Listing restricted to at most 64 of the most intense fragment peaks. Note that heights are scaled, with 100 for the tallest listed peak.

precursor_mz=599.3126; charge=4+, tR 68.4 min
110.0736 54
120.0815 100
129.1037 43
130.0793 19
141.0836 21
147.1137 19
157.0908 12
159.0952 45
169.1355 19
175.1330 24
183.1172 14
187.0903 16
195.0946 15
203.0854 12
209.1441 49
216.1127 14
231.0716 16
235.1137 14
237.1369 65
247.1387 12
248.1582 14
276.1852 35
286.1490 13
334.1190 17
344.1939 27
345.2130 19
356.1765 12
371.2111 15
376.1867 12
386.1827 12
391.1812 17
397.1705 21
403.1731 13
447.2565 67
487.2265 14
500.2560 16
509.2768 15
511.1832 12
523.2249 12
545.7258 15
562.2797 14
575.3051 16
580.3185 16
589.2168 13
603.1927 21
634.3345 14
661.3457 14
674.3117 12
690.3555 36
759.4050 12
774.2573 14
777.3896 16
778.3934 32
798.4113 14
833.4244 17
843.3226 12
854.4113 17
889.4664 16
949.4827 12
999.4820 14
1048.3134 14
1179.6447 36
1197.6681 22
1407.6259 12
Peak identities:
110.0736 → imm. H
120.0815 → imm. F
129.1037 → y1-H2O+
147.1137 → y1+
237.1369 → b2+
248.1582 → y2+
344.1939 → internal PVF
345.2130 → y3+
580.3185 → b5+
Best candidate: HVPVFVDDAMVGHKLGEFAPTK [about even, 60%]

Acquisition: The sample was taken from Corynebacterium glutamicum ATCC 13032. Sample details: strain: ATCC 13032; genotype: wild type; material: cells; medium: glucose minimal medium; time: late exponential phase; treatment: regular iron; dose: 36 µM iron. Digestion was done with trypsin. Spectra were acquired on TripleTOF 6600.